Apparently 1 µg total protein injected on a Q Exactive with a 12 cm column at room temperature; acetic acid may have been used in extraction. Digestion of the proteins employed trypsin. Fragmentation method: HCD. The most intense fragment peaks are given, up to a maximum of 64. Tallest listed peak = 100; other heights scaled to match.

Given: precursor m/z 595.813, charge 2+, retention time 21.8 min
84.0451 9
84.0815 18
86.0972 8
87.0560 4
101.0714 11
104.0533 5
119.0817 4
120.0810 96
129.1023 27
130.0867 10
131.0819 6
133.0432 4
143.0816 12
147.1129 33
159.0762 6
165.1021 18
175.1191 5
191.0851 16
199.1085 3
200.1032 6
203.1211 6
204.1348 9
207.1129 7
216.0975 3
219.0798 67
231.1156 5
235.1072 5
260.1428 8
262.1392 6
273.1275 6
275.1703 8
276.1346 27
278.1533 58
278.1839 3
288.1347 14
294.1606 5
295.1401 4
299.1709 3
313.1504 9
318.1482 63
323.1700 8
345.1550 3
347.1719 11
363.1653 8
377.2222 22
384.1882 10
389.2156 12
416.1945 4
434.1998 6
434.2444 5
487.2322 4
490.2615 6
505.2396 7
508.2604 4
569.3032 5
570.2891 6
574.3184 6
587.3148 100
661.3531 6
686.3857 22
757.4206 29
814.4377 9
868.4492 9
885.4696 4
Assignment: ASFQAVPTNAGK
Chance of being right: 99%
PTMs: none
Elemental formula: C52H83N15O17
Monoisotopic mass: 1189.6091 Da
Explained intensity: 68%
Backbone bonds with an ion: 10 of 11
Cleavage: one end was not made by the enzyme
Residues the ladder does not order: A1-S2
What each peak is: 587.3148 [y6] | 120.0810 [imm F] | 278.1533 [a3] | 147.1129 [y1] | 757.4206 [y8] | 276.1346 [int FQ] | 129.1023 [y1-H2O] | 686.3857 [y7] | 84.0815 [imm K-NH3] | 288.1347 [b3-H2O] | 389.2156 [y4] | 347.1719 [int FQA] | 101.0714 [imm Q] | 384.1882 [int PTNA] | 130.0867 [y1-NH3] | 868.4492 [y9-NH3] | 204.1348 [y2] | 84.0451 [imm Q-NH3] | 313.1504 [int PTN] | 363.1653 [int SFQ] | 275.1703 [y3] | 505.2396 [b5] | 207.1129 [int SF-CO] | 131.0819 [a2] | 159.0762 [b2] | 434.1998 [b4] | 490.2615 [y5] | 570.2891 [y6-NH3] | 200.1032 [int QA] | 235.1072 [int SF] | 569.3032 [y6-H2O] | 294.1606 [y6++] | 885.4696 [y9] | 295.1401 [int PTN-H2O] | 416.1945 [b4-H2O] | 87.0560 [imm N] | 508.2604 [y10-NH3++] | 487.2322 [b5-H2O] | 345.1550 [int SFQ-H2O] | 299.1709 [int QAV] | 216.0975 [int TN] | 199.1085 [int PT]